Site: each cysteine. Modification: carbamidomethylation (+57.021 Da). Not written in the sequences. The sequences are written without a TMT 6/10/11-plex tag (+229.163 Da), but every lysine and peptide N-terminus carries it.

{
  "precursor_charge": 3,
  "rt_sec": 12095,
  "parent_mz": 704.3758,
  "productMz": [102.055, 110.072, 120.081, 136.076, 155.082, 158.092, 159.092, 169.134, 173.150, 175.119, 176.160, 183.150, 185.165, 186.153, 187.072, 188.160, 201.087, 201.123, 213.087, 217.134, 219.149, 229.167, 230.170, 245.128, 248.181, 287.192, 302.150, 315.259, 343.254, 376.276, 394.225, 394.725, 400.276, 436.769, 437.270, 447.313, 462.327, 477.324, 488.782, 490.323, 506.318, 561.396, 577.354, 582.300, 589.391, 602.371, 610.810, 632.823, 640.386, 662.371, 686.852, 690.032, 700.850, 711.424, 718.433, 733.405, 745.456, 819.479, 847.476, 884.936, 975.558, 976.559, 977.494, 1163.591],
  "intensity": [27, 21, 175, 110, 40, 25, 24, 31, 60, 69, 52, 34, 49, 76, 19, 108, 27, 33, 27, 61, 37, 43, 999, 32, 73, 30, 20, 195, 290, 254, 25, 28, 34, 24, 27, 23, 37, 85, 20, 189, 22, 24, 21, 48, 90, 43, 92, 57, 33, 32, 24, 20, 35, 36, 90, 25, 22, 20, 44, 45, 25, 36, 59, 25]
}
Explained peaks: {"y1": 376.276, "y2": 477.324, "y3": 640.386, "y4": 711.424, "y8": 1163.591, "y8++": 582.300, "y9++": 632.823, "y13++": 884.936, "b1": 343.254, "b2": 490.323, "b3": 589.391, "b4": 718.433, "b5": 847.476, "a1": 315.259, "a2": 462.327, "a3": 561.396, "a5": 819.479, "PF-CO internal": 217.134, "PF internal": 245.128, "PFG internal": 302.150, "imm. E": 102.055, "imm. F": 120.081, "imm. Y": 136.076, "tag ion": 230.170}
Proposed peptides:
  LFVEETPFGEAYTK with a sodium ion in place of a proton (+21.982 Da); the site is not settled - 0.90
Protein: ferredoxin--NADP(+) reductase (EMIHUDRAFT_361737, R1FYC1)
Protein positions: 249-262
Observed mass: 2110.106 Da

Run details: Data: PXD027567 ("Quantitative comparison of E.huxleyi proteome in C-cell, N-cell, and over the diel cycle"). The sample was obtained from Emiliania huxleyi. Proteins were subjected to digestion with trypsin. Instrument: Q Exactive HF; fragmentation: HCD.